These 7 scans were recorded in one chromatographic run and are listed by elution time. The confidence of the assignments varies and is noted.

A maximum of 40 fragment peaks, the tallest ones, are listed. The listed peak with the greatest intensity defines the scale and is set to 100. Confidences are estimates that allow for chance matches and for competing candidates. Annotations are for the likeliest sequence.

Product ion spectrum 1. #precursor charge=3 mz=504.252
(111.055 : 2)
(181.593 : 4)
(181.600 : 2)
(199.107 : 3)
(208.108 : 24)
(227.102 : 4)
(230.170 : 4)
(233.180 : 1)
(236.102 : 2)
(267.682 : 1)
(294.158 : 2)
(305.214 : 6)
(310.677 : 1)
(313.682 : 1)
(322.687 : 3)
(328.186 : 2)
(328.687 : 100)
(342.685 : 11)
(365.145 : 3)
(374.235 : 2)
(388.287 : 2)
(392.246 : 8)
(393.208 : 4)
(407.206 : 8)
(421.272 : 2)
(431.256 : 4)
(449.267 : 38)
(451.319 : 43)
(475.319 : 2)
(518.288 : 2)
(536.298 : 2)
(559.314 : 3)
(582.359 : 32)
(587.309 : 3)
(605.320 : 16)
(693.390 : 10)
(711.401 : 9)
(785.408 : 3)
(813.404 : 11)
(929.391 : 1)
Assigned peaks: 199.107 PE-CO internal, 227.102 PE internal, 305.214 intact tag, 392.246 b1, 421.272 a2, 431.256 b2-H2O, 449.267 b2, 451.319 y1, 518.288 b3-H2O, 536.298 b3, 582.359 y2, 605.320 b4-H3PO4, 693.390 y3-H2O, 711.401 y3, 929.391 b6
Top hit: (tmtpro)-SGSS(ph)PEMK(tmtpro)
Chance of being right: 0.98

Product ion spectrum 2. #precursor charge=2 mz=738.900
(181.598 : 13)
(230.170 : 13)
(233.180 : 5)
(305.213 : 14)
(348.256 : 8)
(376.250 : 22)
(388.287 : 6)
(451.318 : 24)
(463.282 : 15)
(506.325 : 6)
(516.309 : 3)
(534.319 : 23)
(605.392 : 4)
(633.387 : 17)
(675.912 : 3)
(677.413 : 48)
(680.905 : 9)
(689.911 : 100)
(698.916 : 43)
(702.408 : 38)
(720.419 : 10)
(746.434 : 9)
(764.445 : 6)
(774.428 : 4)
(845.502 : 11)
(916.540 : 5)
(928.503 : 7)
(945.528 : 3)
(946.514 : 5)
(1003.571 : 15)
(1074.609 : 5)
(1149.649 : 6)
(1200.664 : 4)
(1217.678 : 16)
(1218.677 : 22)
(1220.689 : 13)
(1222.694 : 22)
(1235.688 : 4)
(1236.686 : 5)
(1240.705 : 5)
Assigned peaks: 305.213 intact tag, 348.256 a1, 376.250 b1, 451.318 y1, 463.282 b2, 506.325 a3, 516.309 b3-H2O, 534.319 b3, 605.392 a4, 633.387 b4, 677.413 y3, 689.911 prec-H3PO4++, 702.408 b5-H3PO4, 746.434 y4-H3PO4, 845.502 y5-H3PO4, 916.540 y6-H3PO4, 928.503 b7-H3PO4, 1003.571 y7-H3PO4
Top hit: (tmtpro)-ASAVS(ph)PEK(tmtpro)
Chance of being right: 0.99

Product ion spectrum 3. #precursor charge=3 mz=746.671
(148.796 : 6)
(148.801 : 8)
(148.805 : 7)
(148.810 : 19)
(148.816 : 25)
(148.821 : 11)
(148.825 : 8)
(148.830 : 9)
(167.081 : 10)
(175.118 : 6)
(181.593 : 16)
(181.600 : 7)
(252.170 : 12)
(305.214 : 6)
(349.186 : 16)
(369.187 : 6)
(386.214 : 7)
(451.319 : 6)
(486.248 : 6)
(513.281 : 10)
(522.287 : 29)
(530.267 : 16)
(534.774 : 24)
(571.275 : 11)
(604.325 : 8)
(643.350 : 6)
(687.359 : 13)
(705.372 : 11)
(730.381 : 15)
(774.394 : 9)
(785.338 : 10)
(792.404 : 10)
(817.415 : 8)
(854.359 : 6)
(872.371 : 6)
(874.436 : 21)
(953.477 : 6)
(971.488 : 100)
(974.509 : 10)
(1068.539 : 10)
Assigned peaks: 175.118 y1, 305.214 intact tag, 369.187 y3-NH3, 386.214 y3, 486.248 y10++, 530.267 y5, 534.774 y11++, 604.325 b3-H3PO4, 643.350 y6, 705.372 b4-H3PO4, 730.381 y7, 785.338 b4-H2O, 792.404 b5-H3PO4, 817.415 y8, 872.371 b5-H2O, 874.436 y9, 953.477 y10-H2O, 971.488 y10, 1068.539 y11
Top hit: (tmtpro)-TS(ph)ETSIS(ph)PPGSSIGSPNR
Chance of being right: 0.55
Other possibilities: (tmtpro)-T(ph)SETSIS(ph)PPGSSIGSPNR, 0.35

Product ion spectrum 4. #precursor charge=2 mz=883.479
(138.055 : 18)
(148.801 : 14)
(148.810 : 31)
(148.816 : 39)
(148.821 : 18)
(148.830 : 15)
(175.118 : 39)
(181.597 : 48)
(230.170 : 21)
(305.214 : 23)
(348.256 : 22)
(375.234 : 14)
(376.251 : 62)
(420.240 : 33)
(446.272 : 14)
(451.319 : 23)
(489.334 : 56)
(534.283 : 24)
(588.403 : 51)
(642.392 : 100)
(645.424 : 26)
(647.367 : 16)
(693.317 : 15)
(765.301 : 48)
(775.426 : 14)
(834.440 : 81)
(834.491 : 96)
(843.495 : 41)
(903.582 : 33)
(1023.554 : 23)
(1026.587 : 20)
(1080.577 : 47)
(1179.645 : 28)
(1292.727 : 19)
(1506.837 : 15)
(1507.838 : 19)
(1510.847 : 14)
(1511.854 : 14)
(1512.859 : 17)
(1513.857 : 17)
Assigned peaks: 175.118 y1, 305.214 intact tag, 348.256 a1, 375.234 y3, 376.251 b1, 446.272 y4, 489.334 b2, 588.403 b3, 642.392 y6, 645.424 b4, 834.491 prec-H3PO4++, 1023.554 y11-H3PO4, 1026.587 b9-H3PO4, 1080.577 y12-H3PO4, 1179.645 y13-H3PO4, 1292.727 y14-H3PO4
Top hit: (tmtpro)-ALVGPGSAS(ph)PVASIR
Chance of being right: 0.80
Other possibilities: (tmtpro)-ALVGPGS(ph)ASPVASIR, 0.15

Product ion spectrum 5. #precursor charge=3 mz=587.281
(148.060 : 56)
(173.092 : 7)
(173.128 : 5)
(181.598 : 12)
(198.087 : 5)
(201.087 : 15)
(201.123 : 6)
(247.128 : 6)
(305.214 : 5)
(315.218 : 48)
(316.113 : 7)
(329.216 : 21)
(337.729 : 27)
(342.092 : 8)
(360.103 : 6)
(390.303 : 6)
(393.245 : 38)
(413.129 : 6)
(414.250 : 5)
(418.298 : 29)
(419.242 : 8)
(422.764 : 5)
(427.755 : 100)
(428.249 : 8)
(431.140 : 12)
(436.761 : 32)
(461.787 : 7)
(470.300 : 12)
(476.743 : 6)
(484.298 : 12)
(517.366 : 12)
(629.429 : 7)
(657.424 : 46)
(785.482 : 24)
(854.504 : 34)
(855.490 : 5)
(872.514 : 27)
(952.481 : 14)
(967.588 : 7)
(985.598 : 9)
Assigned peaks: 148.060 y1, 247.128 y2, 305.214 intact tag, 316.113 AED internal, 342.092 EDD-H2O internal, 360.103 EDD internal, 390.303 a1, 418.298 b1, 431.140 AEDD internal, 517.366 b2, 657.424 b4-H3PO4, 785.482 b5-H3PO4, 872.514 b6-H3PO4, 952.481 b6-H2O, 985.598 b7-H3PO4
Top hit: (tmtpro)-IVS(ph)AQSLAEDDVE
Chance of being right: 0.99

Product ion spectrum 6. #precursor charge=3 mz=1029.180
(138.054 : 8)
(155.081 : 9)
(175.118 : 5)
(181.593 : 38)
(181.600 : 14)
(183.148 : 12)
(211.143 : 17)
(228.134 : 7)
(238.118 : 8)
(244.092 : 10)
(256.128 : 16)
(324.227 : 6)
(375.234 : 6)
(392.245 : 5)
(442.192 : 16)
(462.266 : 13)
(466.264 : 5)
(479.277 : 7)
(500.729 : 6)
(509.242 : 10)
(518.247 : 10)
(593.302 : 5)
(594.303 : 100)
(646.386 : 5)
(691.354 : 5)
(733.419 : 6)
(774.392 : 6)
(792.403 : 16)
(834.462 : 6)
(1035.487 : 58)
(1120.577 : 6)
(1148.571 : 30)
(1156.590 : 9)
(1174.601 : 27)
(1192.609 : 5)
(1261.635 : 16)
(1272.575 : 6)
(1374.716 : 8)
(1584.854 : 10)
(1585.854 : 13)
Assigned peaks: 155.081 PG internal, 175.118 y1, 183.148 LP-CO internal, 211.143 LP internal, 238.118 PGT-H2O internal, 244.092 QD internal, 256.128 PGT internal, 324.227 PLL internal, 375.234 y3, 392.245 b1, 442.192 DPTQ internal, 462.266 y4, 466.264 PGTPL internal, 479.277 b2, 594.303 b3, 646.386 y6, 691.354 b4, 733.419 y7, 774.392 b5-H2O, 792.403 b5, 834.462 y8, 1035.487 b7, 1120.577 a8, 1148.571 b8, 1174.601 y12-H3PO4, 1261.635 y13-H3PO4, 1272.575 y12, 1374.716 y14-H3PO4, 1584.854 y16-H3PO4, 1585.854 y16-H3PO4 M+1
Top hit: (tmtpro)-SSDPTQDLPGTPLLSPSSS(ph)TSALSVTR
Chance of being right: 0.30
Other possibilities: (tmtpro)-SSDPTQDLPGTPLLSPSS(ph)STSALSVTR, 0.30; (tmtpro)-SSDPTQDLPGTPLLSPS(ph)SSTSALSVTR, 0.20; (tmtpro)-SSDPTQDLPGTPLLS(ph)PSSSTSALSVTR, 0.20

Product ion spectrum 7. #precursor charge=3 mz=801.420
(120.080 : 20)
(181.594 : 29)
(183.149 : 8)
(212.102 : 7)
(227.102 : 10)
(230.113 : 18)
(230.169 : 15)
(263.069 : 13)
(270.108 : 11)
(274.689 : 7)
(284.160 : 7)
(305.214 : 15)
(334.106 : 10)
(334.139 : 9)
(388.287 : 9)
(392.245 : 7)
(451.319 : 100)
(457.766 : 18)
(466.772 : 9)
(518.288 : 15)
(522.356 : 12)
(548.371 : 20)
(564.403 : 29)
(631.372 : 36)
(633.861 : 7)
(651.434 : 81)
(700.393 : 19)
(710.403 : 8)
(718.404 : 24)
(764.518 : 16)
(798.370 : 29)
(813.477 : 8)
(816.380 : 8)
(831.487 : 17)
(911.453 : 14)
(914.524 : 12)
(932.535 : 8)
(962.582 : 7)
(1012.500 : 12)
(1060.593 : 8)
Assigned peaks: 120.080 Imm-F, 212.102 TQ-H2O internal, 230.113 TQ internal, 263.069 DM(ox) internal, 305.214 intact tag, 334.106 ADM(ox) internal, 334.139 FAD internal, 392.245 b1, 451.319 y1, 518.288 b3-H3PO4, 564.403 y2, 631.372 b4-H3PO4, 651.434 y3, 718.404 b5-H3PO4, 764.518 y4, 798.370 b5-H2O, 816.380 b5, 831.487 b6-H3PO4, 911.453 b6-H2O, 932.535 b7-H3PO4, 962.582 y6-CH4SO, 1012.500 b7-H2O, 1060.593 b8-H3PO4
Top hit: (tmtpro)-SGS(ph)LSLTQFADM(ox)ISLK(tmtpro)
Chance of being right: 0.98

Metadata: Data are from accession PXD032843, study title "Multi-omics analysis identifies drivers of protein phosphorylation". In terms of species, the sample is from Mus musculus. Recorded for this sample: strain: Collaborative Cross strains (mixed in multiplex); material: heart; treatment: fasted 6 hours; extract: Fe-NTA phosphopeptide enrichment; multiplexed samples: male and female mice of 58 Collaborative Cross strains plus pooled reference. The peptides result from digestion with trypsin. MS/MS fragmentation: HCD.